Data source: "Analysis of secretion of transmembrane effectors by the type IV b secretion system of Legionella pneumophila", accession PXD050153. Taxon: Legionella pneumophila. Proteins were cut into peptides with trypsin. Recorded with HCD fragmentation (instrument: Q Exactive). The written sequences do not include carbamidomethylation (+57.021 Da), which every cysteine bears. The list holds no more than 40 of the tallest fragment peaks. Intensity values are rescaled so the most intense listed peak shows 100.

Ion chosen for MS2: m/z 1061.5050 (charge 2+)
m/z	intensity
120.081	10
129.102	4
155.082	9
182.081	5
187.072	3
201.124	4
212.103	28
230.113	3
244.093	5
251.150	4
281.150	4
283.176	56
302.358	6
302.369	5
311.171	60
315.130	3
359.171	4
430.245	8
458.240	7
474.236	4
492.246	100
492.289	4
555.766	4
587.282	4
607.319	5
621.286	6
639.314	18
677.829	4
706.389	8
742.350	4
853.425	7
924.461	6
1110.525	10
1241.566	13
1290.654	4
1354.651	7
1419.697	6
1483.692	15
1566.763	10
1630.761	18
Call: LHGLADVM(ox)AGEMIEFPGGVY
Reliability: 0.99
Theoretical neutral mass: 2120.9911 Da
Error: +2.0 ppm
Bond coverage: 13 of 19
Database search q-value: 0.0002
From protein: ATP synthase subunit alpha 2 (atpA2, Q5ZR99)
Organism: Legionella pneumophila
Order not shown by the fragments: L1-H2, G3-A5, G10-E11, P16-G18
Ion assignments: {"immonium F": 120.081, "internal PG": 155.082, "y1": 182.081, "internal AD": 187.072, "internal PGG": 212.103, "b2": 251.150, "y2": 281.150, "internal PGGV": 311.171, "internal FPGG": 359.171, "y5": 492.246, "b5": 492.289, "b11(2+)": 555.766, "b6": 607.319, "b12(2+)": 621.286, "y6": 639.314, "b13(2+)": 677.829, "b7": 706.389, "b14(2+)": 742.350, "b8": 853.425, "b9": 924.461, "b11": 1110.525, "b12": 1241.566, "b13-CH4SO": 1290.654, "b13": 1354.651, "b14-CH4SO": 1419.697, "b14": 1483.692, "b15-CH4SO": 1566.763, "b15": 1630.761}